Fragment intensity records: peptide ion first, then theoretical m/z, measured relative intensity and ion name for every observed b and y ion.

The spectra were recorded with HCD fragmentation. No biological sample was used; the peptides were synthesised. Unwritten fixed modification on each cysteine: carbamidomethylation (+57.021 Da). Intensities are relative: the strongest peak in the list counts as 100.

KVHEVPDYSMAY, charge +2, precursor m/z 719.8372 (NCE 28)
182.081:50 <y(1)+>
228.171:2 <b(2)+>
253.118:65 <y(2)+>
365.230:8 <b(3)+>
384.159:10 <y(3)+>
403.214:3 <b(7)++>
471.191:3 <y(4)+>
484.745:17 <b(8)++>
494.272:14 <b(4)+>
528.261:100 <b(9)++>
593.341:83 <b(5)+>
593.782:54 <b(10)++>
629.300:71 <b(11)++>
805.420:17 <b(7)+>
846.334:32 <y(7)+>
945.402:6 <y(8)+>
968.484:29 <b(8)+>
1055.516:87 <b(9)+>
1186.556:59 <b(10)+>
1211.504:3 <y(10)+>
1257.593:23 <b(11)+>

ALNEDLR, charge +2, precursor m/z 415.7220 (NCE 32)
175.119:12 <y(1)+>
185.128:12 <b(2)+>
288.203:72 <y(2)+>
299.171:1 <b(3)+>
403.230:11 <y(3)+>
532.273:11 <y(4)+>
646.315:100 <y(5)+>
759.400:5 <y(6)+>

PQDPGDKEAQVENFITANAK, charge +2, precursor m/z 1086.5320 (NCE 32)
147.113:10 <y(1)+>
218.150:12 <y(2)+>
226.119:24 <b(2)+>
332.193:22 <y(3)+>
341.146:73 <b(3)+>
403.230:27 <y(4)+>
504.278:54 <y(5)+>
610.247:25 <b(6)+>
617.362:9 <y(6)+>
647.799:6 <b(12)++>
704.821:9 <b(13)++>
738.342:5 <b(7)+>
764.430:5 <y(7)+>
778.355:15 <b(14)++>
781.912:5 <y(14)++>
867.384:10 <b(8)+>
878.473:18 <y(8)+>
916.463:100 <y(17)++>
938.421:7 <b(9)+>
973.976:10 <y(18)++>
1007.516:24 <y(9)+>
1066.480:10 <b(10)+>
1106.584:16 <y(10)+>
1165.548:12 <b(11)+>
1234.643:13 <y(11)+>
1294.591:8 <b(12)+>
1305.680:29 <y(12)+>
1434.722:17 <y(13)+>
1555.702:9 <b(14)+>
1562.817:14 <y(14)+>
1668.786:9 <b(15)+>
1831.918:16 <y(17)+>
1840.871:6 <b(17)+>

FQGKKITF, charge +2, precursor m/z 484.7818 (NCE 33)
166.086:100 <y(1)+>
267.134:33 <y(2)+>
276.134:34 <b(2)+>
333.156:3 <b(3)+>
347.218:2 <y(6)++>
402.242:33 <b(7)++>
411.248:20 <y(7)++>
461.251:3 <b(4)+>
508.313:16 <y(4)+>
589.346:8 <b(5)+>
636.408:4 <y(5)+>
693.429:58 <y(6)+>
702.430:15 <b(6)+>
821.488:8 <y(7)+>

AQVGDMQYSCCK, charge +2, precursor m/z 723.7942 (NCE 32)
147.113:2 <y(1)+>
200.103:100 <b(2)+>
299.171:8 <b(3)+>
307.143:15 <y(2)+>
467.174:19 <y(3)+>
554.206:36 <y(4)+>
624.246:2 <y(10)++>
717.269:40 <y(5)+>
845.328:15 <y(6)+>
976.369:25 <y(7)+>
1091.396:18 <y(8)+>
1148.417:67 <y(9)+>
1247.485:55 <y(10)+>

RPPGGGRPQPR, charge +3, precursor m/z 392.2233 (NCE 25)
175.119:4 <y(1)+>
249.145:10 <y(4)++>
254.161:4 <b(2)+>
272.172:6 <y(2)+>
339.693:30 <b(7)++>
388.220:1 <b(8)++>
400.230:2 <y(3)+>
408.235:3 <b(4)+>
412.728:3 <y(8)++>
452.249:17 <b(9)++>
461.254:28 <y(9)++>
465.257:3 <b(5)+>
497.283:37 <y(4)+>
500.775:10 <b(10)++>
509.781:100 <y(10)++>
522.278:5 <b(6)+>
921.501:3 <y(9)+>

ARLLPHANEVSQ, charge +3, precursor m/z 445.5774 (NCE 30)
147.076:26 <y(1)+>
228.146:1 <b(2)+>
234.108:17 <y(2)+>
276.187:1 <b(5)++>
341.230:2 <b(3)+>
344.716:20 <b(6)++>
380.235:14 <b(7)++>
437.256:42 <b(8)++>
454.314:19 <b(4)+>
501.778:100 <b(9)++>
551.312:12 <b(10)++>
594.828:5 <b(11)++>
688.425:10 <b(6)+>
759.462:5 <b(7)+>
1002.548:2 <b(9)+>

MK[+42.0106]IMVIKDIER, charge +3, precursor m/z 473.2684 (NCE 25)
175.119:3 <y(1)+>
302.153:23 <b(2)+>
330.687:11 <y(5)++>
379.719:2 <b(6)++>
387.229:7 <y(6)++>
415.237:8 <b(3)+>
417.246:6 <y(3)+>
436.764:9 <y(7)++>
501.280:5 <b(8)++>
502.284:23 <y(8)++>
532.273:27 <y(4)+>
546.278:7 <b(4)+>
558.826:100 <y(9)++>
643.879:71 <y(10)++>
645.346:15 <b(5)+>
660.367:19 <y(5)+>
758.430:4 <b(6)+>
773.452:8 <y(6)+>
872.520:6 <y(7)+>
1003.560:4 <y(8)+>

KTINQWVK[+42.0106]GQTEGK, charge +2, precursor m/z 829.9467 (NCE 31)
147.113:16 <y(1)+>
204.134:64 <y(2)+>
230.150:12 <b(2)+>
333.177:23 <y(3)+>
343.234:6 <b(3)+>
434.225:46 <y(4)+>
457.277:13 <b(4)+>
520.798:4 <b(8)++>
562.283:11 <y(5)+>
585.336:14 <b(5)+>
619.305:95 <y(6)+>
771.415:24 <b(6)+>
789.410:100 <y(7)+>
870.483:41 <b(7)+>
888.479:75 <y(8)+>
1040.589:32 <b(8)+>
1074.558:66 <y(9)+>
1097.610:7 <b(9)+>
1202.616:22 <y(10)+>
1225.669:16 <b(10)+>
1316.659:40 <y(11)+>
1429.743:15 <y(12)+>
1455.759:5 <b(12)+>
1530.791:22 <y(13)+>

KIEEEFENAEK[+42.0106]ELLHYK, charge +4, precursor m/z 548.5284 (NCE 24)
147.113:2 <y(1)+>
242.186:2 <b(2)+>
310.176:6 <y(2)+>
315.161:2 <b(5)++>
371.229:7 <b(3)+>
391.549:2 <y(9)+++>
401.727:2 <y(6)++>
429.563:5 <y(10)+++>
447.235:8 <y(3)+>
453.216:4 <b(7)++>
486.779:13 <y(7)++>
500.271:15 <b(4)+>
510.238:2 <b(8)++>
521.600:13 <y(12)+++>
545.756:2 <b(9)++>
551.301:24 <y(8)++>
560.319:5 <y(4)+>
586.819:42 <y(9)++>
629.314:64 <b(5)+>
643.841:100 <y(10)++>
673.403:2 <y(5)+>
708.362:50 <y(11)++>
776.383:35 <b(6)+>
781.896:18 <y(12)++>
802.446:6 <y(6)+>
905.425:13 <b(7)+>
972.551:5 <y(7)+>
1019.468:4 <b(8)+>
1101.594:2 <y(8)+>

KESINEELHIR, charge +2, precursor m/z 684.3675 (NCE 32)
175.119:30 <y(1)+>
258.145:18 <b(2)+>
288.203:13 <y(2)+>
345.177:8 <b(3)+>
425.262:21 <y(3)+>
455.741:5 <y(7)++>
458.261:7 <b(4)+>
512.283:2 <y(8)++>
538.346:24 <y(4)+>
540.770:3 <b(9)++>
555.799:14 <y(9)++>
572.304:2 <b(5)+>
597.312:2 <b(10)++>
620.320:12 <y(10)++>
667.389:29 <y(5)+>
701.346:2 <b(6)+>
796.431:27 <y(6)+>
830.389:4 <b(7)+>
910.474:77 <y(7)+>
943.473:4 <b(8)+>
1023.558:25 <y(8)+>
1080.532:6 <b(9)+>
1110.590:100 <y(9)+>
1193.616:6 <b(10)+>
1239.633:54 <y(10)+>